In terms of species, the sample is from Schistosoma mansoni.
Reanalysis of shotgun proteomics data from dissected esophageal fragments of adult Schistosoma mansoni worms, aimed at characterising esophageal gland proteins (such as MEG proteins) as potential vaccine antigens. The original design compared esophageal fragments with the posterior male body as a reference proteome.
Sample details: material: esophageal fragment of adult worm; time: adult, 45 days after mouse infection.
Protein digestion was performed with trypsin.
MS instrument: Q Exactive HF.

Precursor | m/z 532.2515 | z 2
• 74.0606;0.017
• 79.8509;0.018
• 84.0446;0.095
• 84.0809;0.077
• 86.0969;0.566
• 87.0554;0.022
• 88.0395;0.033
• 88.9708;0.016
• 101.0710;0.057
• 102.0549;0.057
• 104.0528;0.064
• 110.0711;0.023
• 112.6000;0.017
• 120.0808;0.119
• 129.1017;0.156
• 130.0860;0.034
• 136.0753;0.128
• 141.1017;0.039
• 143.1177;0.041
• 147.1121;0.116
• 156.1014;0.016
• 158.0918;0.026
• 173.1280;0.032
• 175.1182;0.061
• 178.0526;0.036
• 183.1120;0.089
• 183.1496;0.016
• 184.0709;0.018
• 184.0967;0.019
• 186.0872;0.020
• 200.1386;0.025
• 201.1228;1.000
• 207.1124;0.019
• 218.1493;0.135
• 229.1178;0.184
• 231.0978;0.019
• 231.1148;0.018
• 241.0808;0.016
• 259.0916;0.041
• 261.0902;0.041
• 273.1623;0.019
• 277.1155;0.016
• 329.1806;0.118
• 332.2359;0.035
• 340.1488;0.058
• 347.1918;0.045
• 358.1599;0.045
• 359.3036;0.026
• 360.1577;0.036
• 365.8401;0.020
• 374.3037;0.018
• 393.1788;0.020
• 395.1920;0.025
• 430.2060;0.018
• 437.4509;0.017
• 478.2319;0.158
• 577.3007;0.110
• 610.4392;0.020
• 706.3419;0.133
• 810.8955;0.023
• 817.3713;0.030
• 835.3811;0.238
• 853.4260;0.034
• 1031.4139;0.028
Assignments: y1+ at 147.1121; y2+ at 218.1493; y3+ at 347.1918; y4+ at 478.2319; y5+ at 577.3007; y6+ at 706.3419; y7+ at 835.3811; b2+ at 229.1178; b3+ at 358.1599; y1-H2O+ at 129.1017; y1-NH3+ at 130.0860; y2-H2O+ at 200.1386; y3-H2O+ at 329.1806; y7-H2O+ at 817.3713; b3-H2O+ at 340.1488; a1+ at 88.0395; a2+ at 201.1228; internal EE-CO at 231.0978; internal VM at 231.1148; internal EE-H2O at 241.0808; internal EE at 259.0916; internal ME at 261.0902; internal EVM at 360.1577; E-H2O immonium at 84.0446; K-NH3 immonium at 84.0809; L/I immonium at 86.0969; E immonium at 102.0549; M immonium at 104.0528
Potential peptides:
  DLEEVMEAK (0.99)
Precursor mass error: -1.8 ppm
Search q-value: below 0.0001
Order not shown by the fragments: D1-L2